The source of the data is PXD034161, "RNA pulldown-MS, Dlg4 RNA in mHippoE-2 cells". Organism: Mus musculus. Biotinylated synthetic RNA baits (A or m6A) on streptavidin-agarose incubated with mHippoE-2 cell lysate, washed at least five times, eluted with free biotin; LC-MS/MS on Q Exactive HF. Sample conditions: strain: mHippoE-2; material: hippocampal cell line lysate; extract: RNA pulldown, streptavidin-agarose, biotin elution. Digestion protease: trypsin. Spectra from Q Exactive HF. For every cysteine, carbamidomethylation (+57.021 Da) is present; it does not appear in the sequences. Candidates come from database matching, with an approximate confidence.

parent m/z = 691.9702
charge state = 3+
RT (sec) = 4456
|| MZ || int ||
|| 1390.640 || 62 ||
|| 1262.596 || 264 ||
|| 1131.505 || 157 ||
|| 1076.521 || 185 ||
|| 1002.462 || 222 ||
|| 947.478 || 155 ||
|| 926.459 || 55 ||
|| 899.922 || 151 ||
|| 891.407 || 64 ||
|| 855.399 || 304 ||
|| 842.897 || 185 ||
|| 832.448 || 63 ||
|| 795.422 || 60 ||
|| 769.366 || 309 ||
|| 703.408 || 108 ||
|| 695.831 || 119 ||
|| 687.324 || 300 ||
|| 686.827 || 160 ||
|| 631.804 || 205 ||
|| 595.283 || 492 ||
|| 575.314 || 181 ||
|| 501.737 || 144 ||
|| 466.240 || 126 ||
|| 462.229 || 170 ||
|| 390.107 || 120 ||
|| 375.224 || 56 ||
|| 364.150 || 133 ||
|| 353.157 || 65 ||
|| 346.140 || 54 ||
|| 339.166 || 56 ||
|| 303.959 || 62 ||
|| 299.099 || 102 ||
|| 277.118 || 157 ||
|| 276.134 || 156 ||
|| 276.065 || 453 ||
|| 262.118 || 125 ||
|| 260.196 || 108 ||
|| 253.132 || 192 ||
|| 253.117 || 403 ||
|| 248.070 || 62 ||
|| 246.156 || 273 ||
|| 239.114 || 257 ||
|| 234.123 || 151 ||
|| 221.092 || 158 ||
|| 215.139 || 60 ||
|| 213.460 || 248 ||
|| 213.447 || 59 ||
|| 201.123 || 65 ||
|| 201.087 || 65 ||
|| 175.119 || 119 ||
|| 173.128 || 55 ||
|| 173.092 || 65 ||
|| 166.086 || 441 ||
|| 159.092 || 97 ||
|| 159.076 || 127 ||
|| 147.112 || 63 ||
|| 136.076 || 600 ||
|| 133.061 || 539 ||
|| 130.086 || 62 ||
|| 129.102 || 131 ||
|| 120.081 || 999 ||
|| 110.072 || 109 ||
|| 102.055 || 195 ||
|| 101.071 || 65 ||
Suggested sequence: DCNFFQWEDEKLSEAR (almost certain)
Chemical formula: C90H128N24O31S | Calculated monoisotopic mass: 2072.8898 Da | Explained intensity: 49% | Bonds covered: 13 of 15 | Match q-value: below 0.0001 | Protein: rRNA N(6)-adenosine-methyltransferase ZCCHC4 (Zcchc4, Q8BKW4) | Protein positions: 71-86 | Protein's organism: Mus musculus
Peak identities: imm(F) = 120.081; b2+ = 276.065; y12++ = 769.366; y11-NH3++ = 687.324; y2+ = 246.156; y10+ = 1262.596; y10++ = 631.804; imm(E) = 102.055; y9+ = 1076.521; y13++ = 842.897; y5+ = 575.314; y4+ = 462.229; y11-H2O++ = 686.827; int. FQ = 276.134; y8+ = 947.478; int. NF-CO = 234.123; y14++ = 899.922; int. NF = 262.118; b3+ = 390.107; y1+ = 175.119; y11++ = 695.831; y6+ = 703.408; imm(W) = 159.092; int. EA = 201.087; int. LS = 201.123; int. EA-CO = 173.092; imm(Q) = 101.071; y14-NH3++ = 891.407; y7+ = 832.448; a2+ = 248.070; int. LS-CO = 173.128